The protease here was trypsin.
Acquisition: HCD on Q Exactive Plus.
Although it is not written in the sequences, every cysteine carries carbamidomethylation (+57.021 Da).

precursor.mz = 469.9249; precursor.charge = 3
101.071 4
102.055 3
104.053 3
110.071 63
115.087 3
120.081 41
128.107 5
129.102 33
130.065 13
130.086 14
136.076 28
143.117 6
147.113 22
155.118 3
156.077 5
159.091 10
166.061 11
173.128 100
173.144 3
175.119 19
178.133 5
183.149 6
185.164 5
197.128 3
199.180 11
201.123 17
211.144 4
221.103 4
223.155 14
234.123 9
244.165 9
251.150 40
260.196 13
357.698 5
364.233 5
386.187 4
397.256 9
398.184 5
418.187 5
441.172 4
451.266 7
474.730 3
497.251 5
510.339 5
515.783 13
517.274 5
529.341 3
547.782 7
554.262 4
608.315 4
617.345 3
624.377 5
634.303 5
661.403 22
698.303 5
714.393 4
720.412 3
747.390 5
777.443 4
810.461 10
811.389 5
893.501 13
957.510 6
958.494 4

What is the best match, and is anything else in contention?
SLLHM(+15.99)WNLHLK (firm)

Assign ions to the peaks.
mz,ion
104.053,imm M
110.071,imm H
129.102,y1-H2O
130.086,y1-NH3
147.113,y1
159.091,imm W
173.128,a2
201.123,b2
223.155,internal-LH-CO
251.150,internal-LH
260.196,y2
364.233,internal-LLH
397.256,y3
398.184,internal-LHM(+15.99)
451.266,b4
497.251,b8-H2O++
510.339,y4
515.783,y8-CH4SO++
547.782,y8++
624.377,y5
810.461,y6
893.501,y7-CH4SO

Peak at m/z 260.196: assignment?
At m/z 260.196 the ion is y2, which denotes the last 2 residues (LK), charge 1+.